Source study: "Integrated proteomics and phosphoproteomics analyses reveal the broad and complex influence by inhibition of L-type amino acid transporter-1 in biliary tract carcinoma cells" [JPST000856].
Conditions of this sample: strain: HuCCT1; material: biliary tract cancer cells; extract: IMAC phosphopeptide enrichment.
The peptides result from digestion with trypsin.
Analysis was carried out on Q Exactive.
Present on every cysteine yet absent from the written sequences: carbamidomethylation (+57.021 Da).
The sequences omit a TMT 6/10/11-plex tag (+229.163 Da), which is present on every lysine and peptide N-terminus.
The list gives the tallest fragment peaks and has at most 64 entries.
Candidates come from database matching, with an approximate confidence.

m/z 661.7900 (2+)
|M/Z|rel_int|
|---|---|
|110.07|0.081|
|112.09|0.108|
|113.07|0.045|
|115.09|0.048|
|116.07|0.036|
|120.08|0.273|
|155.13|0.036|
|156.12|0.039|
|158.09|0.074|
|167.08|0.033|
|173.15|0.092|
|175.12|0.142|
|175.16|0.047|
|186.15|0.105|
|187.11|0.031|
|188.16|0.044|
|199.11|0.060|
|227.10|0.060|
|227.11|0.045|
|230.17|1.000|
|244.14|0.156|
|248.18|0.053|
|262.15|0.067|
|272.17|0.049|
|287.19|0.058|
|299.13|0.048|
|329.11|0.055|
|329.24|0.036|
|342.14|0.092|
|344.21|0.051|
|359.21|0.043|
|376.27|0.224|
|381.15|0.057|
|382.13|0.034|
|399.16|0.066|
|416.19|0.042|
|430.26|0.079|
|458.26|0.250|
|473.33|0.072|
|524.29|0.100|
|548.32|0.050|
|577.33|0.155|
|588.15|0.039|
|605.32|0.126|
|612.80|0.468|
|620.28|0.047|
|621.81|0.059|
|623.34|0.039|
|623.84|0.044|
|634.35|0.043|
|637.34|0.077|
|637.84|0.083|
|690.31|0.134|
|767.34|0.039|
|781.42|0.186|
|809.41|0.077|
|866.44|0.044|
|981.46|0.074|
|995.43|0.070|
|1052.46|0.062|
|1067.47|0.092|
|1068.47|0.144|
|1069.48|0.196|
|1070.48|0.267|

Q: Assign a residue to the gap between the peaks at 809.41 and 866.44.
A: The separation is 57.03, consistent with glycine (G) at residue mass 57.02.

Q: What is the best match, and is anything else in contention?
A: GGNFGFGDS[Phospho]R (secure)

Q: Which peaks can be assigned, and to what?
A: 230.17 [whole tag], 612.80 [precursor-H3PO4(2+)], 120.08 [Imm-F], 458.26 [b3], 781.42 [a6], 244.14 [y2-H3PO4], 577.33 [a4], 175.12 [y1], 605.32 [b4], 112.09 [Imm-R-NH3], 430.26 [a3], 809.41 [b6], 158.09 [y1-NH3], 981.46 [b8], 287.19 [b1], 344.21 [b2], 620.28 [y6-H3PO4], 866.44 [b7], 416.19 [y4-H3PO4], 767.34 [y7-H3PO4]

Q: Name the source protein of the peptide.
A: Heterogeneous nuclear ribonucleoproteins A2/B1 (HNRNPA2B1, P22626), residues 204 to 213.